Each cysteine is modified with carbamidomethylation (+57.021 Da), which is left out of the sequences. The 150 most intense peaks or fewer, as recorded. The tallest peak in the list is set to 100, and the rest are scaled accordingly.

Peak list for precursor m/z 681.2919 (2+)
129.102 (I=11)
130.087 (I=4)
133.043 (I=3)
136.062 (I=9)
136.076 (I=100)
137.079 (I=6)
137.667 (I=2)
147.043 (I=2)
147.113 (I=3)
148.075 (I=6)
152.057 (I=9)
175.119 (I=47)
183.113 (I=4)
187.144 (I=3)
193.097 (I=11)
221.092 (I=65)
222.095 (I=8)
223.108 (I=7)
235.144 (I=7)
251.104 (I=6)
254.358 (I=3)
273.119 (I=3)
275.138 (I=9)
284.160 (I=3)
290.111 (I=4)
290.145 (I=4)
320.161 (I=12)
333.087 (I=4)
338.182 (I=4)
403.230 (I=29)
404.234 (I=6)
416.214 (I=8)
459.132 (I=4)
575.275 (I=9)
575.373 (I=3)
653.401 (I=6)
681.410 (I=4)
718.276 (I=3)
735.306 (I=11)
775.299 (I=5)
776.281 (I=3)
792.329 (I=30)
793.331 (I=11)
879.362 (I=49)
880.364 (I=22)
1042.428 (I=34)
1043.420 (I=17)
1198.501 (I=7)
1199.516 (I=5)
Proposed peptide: YGVYSGCGDLDR - confident, 99%
Mods: only the fixed ones
Chemical formula: C57H84N16O21S
Monoisotopic mass: 1360.5718 Da
Explained intensity: 78%
Bond coverage: 9 of 11
Taxon: Planoprotostelium fungivorum
Cleavage: one end was not made by the enzyme
Order not fixed by the main ion series: Y1-G2, G8-D9
Peaks accounted for: 133.043 C(cam) immonium, 136.076 Y immonium, 137.079 Y immonium isotope, 175.119 y1, 193.097 a2, 221.092 b2, 222.095 b2 isotope, 223.108 int YS-CO, 251.104 int YS, 273.119 y2-NH3, 290.145 y2, 320.161 b3, 333.087 int CGD, 403.230 y3, 404.234 y3 isotope, 575.275 y5, 718.276 y6-NH3, 735.306 y6, 775.299 y7-NH3, 792.329 y7, 793.331 y7 isotope, 879.362 y8, 880.364 y8 isotope, 1042.428 y9

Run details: enzyme=trypsin. The experiment used Q Exactive HF as its mass spectrometer.